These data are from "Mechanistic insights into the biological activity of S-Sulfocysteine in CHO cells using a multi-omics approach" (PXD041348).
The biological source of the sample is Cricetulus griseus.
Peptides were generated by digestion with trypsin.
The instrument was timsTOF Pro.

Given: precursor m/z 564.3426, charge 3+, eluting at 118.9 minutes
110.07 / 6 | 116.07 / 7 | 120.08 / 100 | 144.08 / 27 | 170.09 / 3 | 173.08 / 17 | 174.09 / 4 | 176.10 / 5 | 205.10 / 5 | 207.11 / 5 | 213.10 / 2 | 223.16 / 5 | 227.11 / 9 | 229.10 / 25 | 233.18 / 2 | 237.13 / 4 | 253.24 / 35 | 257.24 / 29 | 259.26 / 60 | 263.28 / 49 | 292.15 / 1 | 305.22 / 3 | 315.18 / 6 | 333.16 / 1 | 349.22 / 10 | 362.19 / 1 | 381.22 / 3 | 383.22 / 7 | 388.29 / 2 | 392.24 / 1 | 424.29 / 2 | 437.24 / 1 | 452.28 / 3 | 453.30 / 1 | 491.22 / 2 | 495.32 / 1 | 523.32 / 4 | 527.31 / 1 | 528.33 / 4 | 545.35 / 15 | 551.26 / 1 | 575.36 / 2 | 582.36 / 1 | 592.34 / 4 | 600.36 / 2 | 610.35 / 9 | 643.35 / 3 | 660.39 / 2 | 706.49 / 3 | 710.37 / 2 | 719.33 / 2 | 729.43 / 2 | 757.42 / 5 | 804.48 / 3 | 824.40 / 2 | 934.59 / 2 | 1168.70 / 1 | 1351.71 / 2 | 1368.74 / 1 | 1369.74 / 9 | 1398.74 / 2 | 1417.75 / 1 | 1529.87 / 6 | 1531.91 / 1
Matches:
#1 [+304.2071]-FASFIDK[+304.2071]VR	99%
Mods: a TMTpro tag on the N-terminus and a TMTpro tag on K7
Formula: C67[13C]14H129N15[15N]4O19
Calculated monoisotopic mass: 1690.0063 Da
Matched intensity: 26%
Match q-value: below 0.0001
Fragment assignments:
110.07 / 6 ? | 116.07 / 7 ? | 120.08 / 100 imm(F) | 144.08 / 27 ? | 170.09 / 3 ? | 173.08 / 17 ? | 174.09 / 4 ? | 176.10 / 5 ? | 205.10 / 5 ? | 207.11 / 5 ? | 213.10 / 2 ? | 223.16 / 5 ? | 227.11 / 9 ? | 229.10 / 25 ? | 233.18 / 2 ? | 237.13 / 4 ? | 253.24 / 35 ? | 257.24 / 29 ? | 259.26 / 60 ? | 263.28 / 49 ? | 292.15 / 1 ? | 305.22 / 3 tag ion | 315.18 / 6 ? | 333.16 / 1 ? | 349.22 / 10 ? | 362.19 / 1 ? | 381.22 / 3 ? | 383.22 / 7 ? | 388.29 / 2 ? | 392.24 / 1 ? | 424.29 / 2 a1 | 437.24 / 1 ? | 452.28 / 3 b1 | 453.30 / 1 ? | 491.22 / 2 ? | 495.32 / 1 a2 | 523.32 / 4 b2 | 527.31 / 1 ? | 528.33 / 4 ? | 545.35 / 15 ? | 551.26 / 1 ? | 575.36 / 2 ? | 582.36 / 1 a3 | 592.34 / 4 b3-H2O | 600.36 / 2 ? | 610.35 / 9 b3 | 643.35 / 3 ? | 660.39 / 2 ? | 706.49 / 3 y3 | 710.37 / 2 ? | 719.33 / 2 ? | 729.43 / 2 a4 | 757.42 / 5 b4 | 804.48 / 3 y4-NH3 | 824.40 / 2 ? | 934.59 / 2 y5 | 1168.70 / 1 y7 | 1351.71 / 2 ? | 1368.74 / 1 ? | 1369.74 / 9 ? | 1398.74 / 2 ? | 1417.75 / 1 ? | 1529.87 / 6 ? | 1531.91 / 1 ?